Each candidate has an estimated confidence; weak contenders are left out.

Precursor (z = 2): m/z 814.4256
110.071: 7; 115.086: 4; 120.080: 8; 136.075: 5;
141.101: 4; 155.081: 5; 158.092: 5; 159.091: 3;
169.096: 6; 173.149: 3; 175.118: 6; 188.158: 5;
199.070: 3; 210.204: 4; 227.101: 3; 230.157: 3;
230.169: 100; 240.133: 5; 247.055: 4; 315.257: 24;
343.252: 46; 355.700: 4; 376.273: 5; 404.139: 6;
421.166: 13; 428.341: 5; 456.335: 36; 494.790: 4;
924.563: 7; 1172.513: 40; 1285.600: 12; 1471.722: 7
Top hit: [+229.1629]-LLPAASAAPGEPC[+45.9877]R
Assignment confidence: probable
Chemical formula: C67[13C]4H119N18[15N]O20S2
Theoretical neutral mass: 1626.8425 Da
Bonds covered: 5 of 13
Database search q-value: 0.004
Protein match: Nibrin (Nbn, Q9JIL9)
Organism: Rattus norvegicus
Neutral mass: 1626.837 Da
Order not shown by the fragments: P3-A8, P9-E11, P12-C13
Peak annotations:
175.118	y1
421.166	y3
1172.513	y12
1285.600	y13
343.252	b1
456.335	b2
924.563	b8
158.092	y1-NH3
404.139	y3-NH3
315.257	a1
428.341	a2
141.101	internal PA-CO
155.081	internal PG
169.096	internal PA
227.101	internal EP
240.133	internal PAA
247.055	internal PC[+45.9877]
230.169	tag ion

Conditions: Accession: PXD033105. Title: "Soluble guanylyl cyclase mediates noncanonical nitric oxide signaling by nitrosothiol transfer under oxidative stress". Organisms in this study: Mus musculus and Rattus norvegicus. The peptides come from proteins digested with trypsin. Acquired on Q Exactive HF.